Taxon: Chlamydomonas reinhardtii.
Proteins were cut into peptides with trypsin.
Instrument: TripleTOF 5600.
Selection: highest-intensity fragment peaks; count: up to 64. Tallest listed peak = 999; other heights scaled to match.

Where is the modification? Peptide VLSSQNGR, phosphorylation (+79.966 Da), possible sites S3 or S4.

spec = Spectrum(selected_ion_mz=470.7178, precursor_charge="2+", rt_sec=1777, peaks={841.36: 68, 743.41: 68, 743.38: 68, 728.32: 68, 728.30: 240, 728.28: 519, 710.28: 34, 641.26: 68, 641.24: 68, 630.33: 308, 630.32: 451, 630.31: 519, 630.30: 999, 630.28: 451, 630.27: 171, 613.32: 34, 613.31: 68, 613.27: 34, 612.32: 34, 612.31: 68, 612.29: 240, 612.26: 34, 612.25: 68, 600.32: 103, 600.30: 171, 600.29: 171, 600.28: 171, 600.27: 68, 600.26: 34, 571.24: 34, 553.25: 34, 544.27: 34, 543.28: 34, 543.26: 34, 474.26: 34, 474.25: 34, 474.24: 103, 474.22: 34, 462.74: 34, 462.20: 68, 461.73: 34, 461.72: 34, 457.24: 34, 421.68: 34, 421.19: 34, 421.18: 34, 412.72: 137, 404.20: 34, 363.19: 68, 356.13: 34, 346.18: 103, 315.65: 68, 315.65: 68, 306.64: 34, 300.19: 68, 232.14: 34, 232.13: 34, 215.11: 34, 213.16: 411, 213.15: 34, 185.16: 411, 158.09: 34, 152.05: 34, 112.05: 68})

It sits on S4: VLSS[Phospho]QNGR. Ion evidence (b3 at 300.19 and y5 at 641.24) fits S4, not S3.

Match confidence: confident
Matched peaks: 158.09 = y1-NH3, 185.16 = a2, 213.16 = b2, 215.11 = y2-NH3, 232.14 = y2, 300.19 = b3, 315.65 = y6-H3PO4^2+, 346.18 = y3, 356.13 = y6-NH3^2+, 421.18 = y7^2+, 461.72 = prec-H2O^2+, 462.20 = prec-NH3^2+, 474.24 = y4, 543.26 = y5-H3PO4, 630.30 = y6-H3PO4, 641.24 = y5, 728.28 = y6, 743.38 = y7-H3PO4, 841.36 = y7